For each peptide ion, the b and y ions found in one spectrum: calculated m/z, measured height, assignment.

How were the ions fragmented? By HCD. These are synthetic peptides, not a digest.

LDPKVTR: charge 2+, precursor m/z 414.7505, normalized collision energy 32
	175.1190 [145] <y1>
	229.1183 [87] <b2>
	252.1686 [53] <y4^2>
	276.1666 [36] <y2>
	300.6950 [1000] <y5^2>
	358.2085 [43] <y6^2>
	375.2350 [292] <y3>
	503.3300 [269] <y4>
	600.3828 [348] <y5>

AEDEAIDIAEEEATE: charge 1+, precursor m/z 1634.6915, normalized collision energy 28
	201.0870 [68] <b2>
	316.1139 [187] <b3>
	445.1565 [172] <b4>
	516.1936 [393] <b5>
	629.2777 [417] <b6>
	744.3046 [1000] <b7>
	857.3887 [574] <b8>
	891.3942 [52] <y8>
	928.4258 [365] <b9>
	1057.4684 [157] <b10>
	1186.5110 [159] <b11>
	1315.5536 [127] <b12>
	1386.5907 [56] <b13>
	1487.6384 [43] <b14>

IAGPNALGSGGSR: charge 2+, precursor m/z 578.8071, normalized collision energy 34
	175.1190 [36] <y1>
	185.1284 [113] <b2>
	242.1499 [52] <b3>
	262.1510 [8] <y2>
	319.1725 [17] <y3>
	376.1939 [77] <y4>
	453.2456 [68] <b5>
	458.2358 [286] <y10^2>
	463.2259 [126] <y5>
	486.7465 [120] <y11^2>
	520.2474 [1000] <y6>
	522.2651 [48] <y12^2>
	524.2827 [56] <b6>
	633.3315 [623] <y7>
	637.3668 [8] <b7>
	704.3686 [315] <y8>
	818.4115 [188] <y9>
	915.4643 [99] <y10>
	972.4857 [282] <y11>
	1043.5228 [118] <y12>

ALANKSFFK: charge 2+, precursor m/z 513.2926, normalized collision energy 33
	147.1128 [232] <y1>
	185.1284 [545] <b2>
	256.1656 [66] <b3>
	294.1812 [175] <y2>
	328.6920 [11] <y5^2>
	370.2085 [18] <b4>
	385.7134 [96] <y6^2>
	421.2320 [280] <y7^2>
	441.2496 [125] <y3>
	477.7740 [258] <y8^2>
	498.3035 [21] <b5>
	528.2817 [333] <y4>
	585.3355 [41] <b6>
	656.3766 [205] <y5>
	732.4039 [50] <b7>
	770.4196 [338] <y6>
	841.4567 [1000] <y7>
	879.4723 [20] <b8>
	954.5407 [45] <y8>

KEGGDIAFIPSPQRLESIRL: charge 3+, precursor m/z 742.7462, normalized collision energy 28
	132.1019 [46] <y1>
	258.1448 [87] <b2>
	315.1663 [43] <b3>
	401.2871 [21] <y3>
	487.2147 [166] <b5>
	488.3191 [66] <y4>
	600.2988 [78] <b6>
	648.3751 [389] <y11^2>
	671.3359 [75] <b7>
	704.9172 [173] <y12^2>
	778.4514 [325] <y13^2>
	805.4385 [37] <b15^2>
	813.9699 [655] <y14^2>
	818.4043 [107] <b8>
	870.5120 [482] <y15^2>
	928.0255 [67] <y16^2>
	931.4883 [91] <b9>
	956.5362 [117] <y17^2>
	970.0178 [45] <b18^2>
	985.0469 [1000] <y18^2>
	1048.0684 [63] <b19^2>
	1049.5682 [974] <y19^2>

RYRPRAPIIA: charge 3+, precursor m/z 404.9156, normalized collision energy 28
	203.1390 [116] <y2>
	238.6400 [80] <b3^2>
	320.1717 [5] <b2>
	365.2170 [40] <b5^2>
	369.2371 [5] <y7^2>
	400.7355 [47] <b6^2>
	413.2758 [13] <y4>
	449.2619 [41] <b7^2>
	476.2728 [49] <b3>
	484.3130 [33] <y5>
	505.8040 [1000] <b8^2>
	528.8193 [9] <y9^2>
	562.3460 [143] <b9^2>
	737.4669 [29] <y7>

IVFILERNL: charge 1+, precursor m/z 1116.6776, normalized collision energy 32
	213.1598 [117] <b2>
	246.1448 [15] <y2>
	360.2282 [446] <b3>
	402.2459 [240] <y3>
	473.3122 [265] <b4>
	531.2885 [41] <y4>
	586.3963 [87] <b5>
	644.3726 [31] <y5>
	715.4389 [58] <b6>
	757.4567 [28] <y6>
	871.5400 [280] <b7>
	904.5251 [48] <y7>
	985.5829 [121] <b8>
	1003.5935 [1000] <y8>

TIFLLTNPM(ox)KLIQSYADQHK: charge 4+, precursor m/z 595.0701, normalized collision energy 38
	147.1128 [268] <y1>
	215.1390 [1000] <b2>
	284.1717 [509] <y2>
	299.6508 [44] <y5^2>
	362.2074 [296] <b3>
	412.2303 [270] <y3>
	475.2915 [62] <b4>
	527.2573 [202] <y4>
	598.2944 [449] <y5>
	665.8593 [49] <y11^2>
	761.3577 [277] <y6>
	787.9034 [260] <y13^2>
	848.3897 [606] <y7>
	895.4487 [47] <y15^2>
	976.4483 [362] <y8>
	1089.5323 [375] <y9>
	1202.6165 [284] <y10>
	1330.7114 [72] <y11>

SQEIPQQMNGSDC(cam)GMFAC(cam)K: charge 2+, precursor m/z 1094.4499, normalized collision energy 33
	216.0979 [390] <b2>
	307.1435 [65] <y2>
	345.1405 [1000] <b3>
	378.1806 [170] <y3>
	458.2245 [56] <b4>
	525.2490 [201] <y4>
	713.3109 [63] <y6>
	865.8413 [333] <y15^2>
	873.3416 [207] <y7>
	1075.4005 [56] <y9>
	1132.4220 [104] <y10>
	1246.4650 [90] <y11>
	1730.6753 [92] <y15>

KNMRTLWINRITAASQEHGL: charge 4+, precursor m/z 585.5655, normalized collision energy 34
	132.1019 [403] <y1>
	189.1234 [209] <y2>
	265.6470 [19] <b4^2>
	316.1709 [16] <b5^2>
	326.1823 [704] <y3>
	335.6614 [36] <y6^2>
	372.7129 [86] <b6^2>
	374.1856 [20] <b3>
	438.5802 [36] <b10^3>
	455.2249 [143] <y4>
	465.7525 [76] <b7^2>
	509.9574 [19] <b12^3>
	522.2946 [59] <b8^2>
	530.2867 [54] <b4>
	533.6364 [44] <b13^3>
	557.3155 [231] <b14^3>
	570.3091 [60] <y15^3>
	579.3160 [36] <b9^2>
	583.2834 [80] <y5>
	586.3262 [765] <b15^3>
	629.0123 [30] <b16^3>
	631.3344 [38] <b5>
	648.8364 [247] <y12^2>
	656.0255 [56] <y17^3>
	657.3666 [34] <b10^2>
	670.3155 [179] <y6>
	672.0266 [45] <b17^3>
	699.7056 [231] <y18^3>
	705.3784 [268] <y13^2>
	717.7128 [27] <b18^3>
	737.7199 [1000] <y19^3>
	744.4185 [60] <b6>
	764.4325 [60] <b12^2>
	798.4181 [166] <y14^2>
	799.9510 [98] <b13^2>
	812.3897 [73] <y8>
	835.4696 [181] <b14^2>
	878.9856 [251] <b15^2>
	930.4978 [106] <b7>
	943.0149 [140] <b16^2>
	1007.5362 [51] <b17^2>

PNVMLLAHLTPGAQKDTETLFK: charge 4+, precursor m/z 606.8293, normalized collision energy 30
	147.1128 [452] <y1>
	212.1030 [906] <b2>
	294.1812 [345] <y2>
	311.1714 [416] <b3>
	407.2653 [95] <y3>
	438.7416 [328] <b8^2>
	442.2119 [133] <b4>
	491.2662 [179] <y8^2>
	495.2837 [116] <b9^2>
	508.3130 [135] <y4>
	516.9471 [88] <y14^3>
	545.8075 [234] <b10^2>
	555.2955 [212] <y9^2>
	555.2960 [212] <b5>
	562.6334 [371] <y15^3>
	562.9714 [259] <b16^3>
	586.3124 [216] <y16^3>
	622.8446 [84] <b12^2>
	624.0071 [149] <y17^3>
	637.3555 [125] <y5>
	658.3632 [92] <b13^2>
	661.7018 [291] <y18^3>
	667.8512 [1000] <y12^2>
	705.3820 [573] <y19^3>
	718.3750 [470] <y13^2>
	722.3925 [134] <b14^2>
	738.4033 [845] <y6>
	738.4048 [845] <y20^3>
	739.4171 [479] <b7>
	774.9171 [332] <y14^2>
	776.4191 [530] <y21^3>
	843.4465 [264] <y15^2>
	843.9534 [243] <b16^2>
	853.4302 [631] <y7>
	878.9650 [220] <y16^2>
	935.5071 [164] <y17^2>
	981.5251 [249] <y8>
	992.0491 [139] <y18^2>
	1057.5693 [127] <y19^2>
	1090.6078 [132] <b10>
	1435.7427 [60] <y13>

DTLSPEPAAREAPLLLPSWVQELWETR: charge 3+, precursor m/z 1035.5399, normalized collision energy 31
	175.1190 [92] <y1>
	217.0819 [103] <b2>
	276.1666 [132] <y2>
	330.1660 [127] <b3>
	405.2092 [94] <y3>
	417.1980 [187] <b4>
	591.2885 [179] <y4>
	619.8042 [42] <b12^2>
	668.3306 [132] <b13^2>
	704.3726 [127] <y5>
	715.8568 [526] <y11^2>
	724.8726 [142] <b14^2>
	772.3988 [178] <y12^2>
	781.4147 [167] <b15^2>
	828.9409 [35] <y13^2>
	833.4152 [132] <y6>
	837.9567 [81] <b16^2>
	961.4738 [292] <y7>
	1060.5422 [213] <y8>
	1231.6632 [104] <y21^2>
	1238.6012 [111] <b12>
	1246.6215 [92] <y9>
	1333.6536 [115] <y10>
	1344.7108 [340] <y23^2>
	1388.2268 [60] <y24^2>
	1430.7063 [1000] <y11>
	1448.7380 [78] <b14>
	1543.7904 [101] <y12>
	1561.8220 [126] <b15>
	1674.9061 [214] <b16>

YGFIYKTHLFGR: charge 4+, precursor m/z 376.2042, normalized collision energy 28
	175.1190 [68] <y1>
	221.0921 [35] <b2>
	232.1404 [111] <y2>
	246.6501 [39] <y4^2>
	315.1795 [67] <y5^2>
	341.1908 [34] <y8^3>
	365.7034 [156] <y6^2>
	368.1605 [79] <b3>
	375.2027 [18] <b9^3>
	378.8855 [218] <y9^3>
	379.2088 [578] <y3>
	424.2255 [50] <b10^3>
	427.9083 [122] <y10^3>
	429.7509 [358] <y7^2>
	446.9154 [349] <y11^3>
	481.2445 [17] <b4>
	492.2929 [289] <y4>
	505.7584 [10] <b8^2>
	511.2825 [1000] <y8^2>
	567.8246 [690] <y9^2>
	629.3518 [225] <y5>
	730.3995 [431] <y6>
	858.4944 [122] <y7>
	1021.5578 [17] <y8>

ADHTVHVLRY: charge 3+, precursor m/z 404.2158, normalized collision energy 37
	162.5688 [3] <b3^2>
	182.0812 [40] <y1>
	187.0713 [68] <b2>
	275.6710 [10] <y4^2>
	324.1302 [186] <b3>
	331.1562 [68] <b6^2>
	338.1823 [462] <y2>
	344.2005 [457] <y5^2>
	380.6905 [4] <b7^2>
	393.7347 [25] <y6^2>
	425.1779 [183] <b4>
	444.2585 [27] <y7^2>
	451.2664 [987] <y3>
	512.7880 [23] <y8^2>
	524.2463 [59] <b5>
	550.3348 [1000] <y4>
	570.3015 [7] <y9^2>
	661.3052 [24] <b6>
	687.3937 [388] <y5>
	786.4621 [173] <y6>
	887.5098 [200] <y7>